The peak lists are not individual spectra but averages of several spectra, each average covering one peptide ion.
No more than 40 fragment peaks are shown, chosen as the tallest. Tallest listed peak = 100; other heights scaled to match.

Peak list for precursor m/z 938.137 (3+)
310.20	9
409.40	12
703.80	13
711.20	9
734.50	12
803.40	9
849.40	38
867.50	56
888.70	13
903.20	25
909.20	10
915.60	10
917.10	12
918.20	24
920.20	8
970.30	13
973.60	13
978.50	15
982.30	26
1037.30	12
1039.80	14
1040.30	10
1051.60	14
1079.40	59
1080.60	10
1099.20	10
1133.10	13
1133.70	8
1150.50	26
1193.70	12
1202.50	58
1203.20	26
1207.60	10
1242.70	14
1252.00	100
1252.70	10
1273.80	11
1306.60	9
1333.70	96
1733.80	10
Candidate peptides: {"TFEGLYYYLGSIVNITEDPEVVYK": "99%"}
Modifications: none
Molecular formula: C133H194N26O41
Theoretical neutral mass: 2811.3895 Da
Matched intensity: 84%
Bonds covered: 15 of 23
Species: Schizosaccharomyces pombe
Order not fixed by the main ion series: T1-L5, S11-I12, N14-I15, P19-V21
Peak identities:
310.20	9 = y2
409.40	12 = y3
703.80	13 = y12^2
711.20	9 = b6
734.50	12 = y6
803.40	9 = y14^2
849.40	38 = y7
867.50	56 = b15^2
888.70	13 = y16^2
903.20	25 = unassigned
909.20	10 = b16-18^2
915.60	10 = unassigned
917.10	12 = unassigned
918.20	24 = b16^2
920.20	8 = unassigned
970.30	13 = y17^2
973.60	13 = b17-18^2
978.50	15 = y8
982.30	26 = b17^2
1037.30	12 = b8
1039.80	14 = b18^2
1040.30	10 = unassigned
1051.60	14 = y18^2
1079.40	59 = y9
1080.60	10 = y9+i
1099.20	10 = unassigned
1133.10	13 = y19^2
1133.70	8 = unassigned
1150.50	26 = b9
1193.70	12 = b21-18^2
1202.50	58 = b21^2
1203.20	26 = unassigned
1207.60	10 = b10
1242.70	14 = unassigned
1252.00	100 = b22^2
1252.70	10 = unassigned
1273.80	11 = y22-18^2
1306.60	9 = y11
1333.70	96 = b23^2
1733.80	10 = b15

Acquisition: The sample was taken from Schizosaccharomyces pombe. Tandem mass spectra were obtained by CID. Fragment tolerance: 0.5 m/z.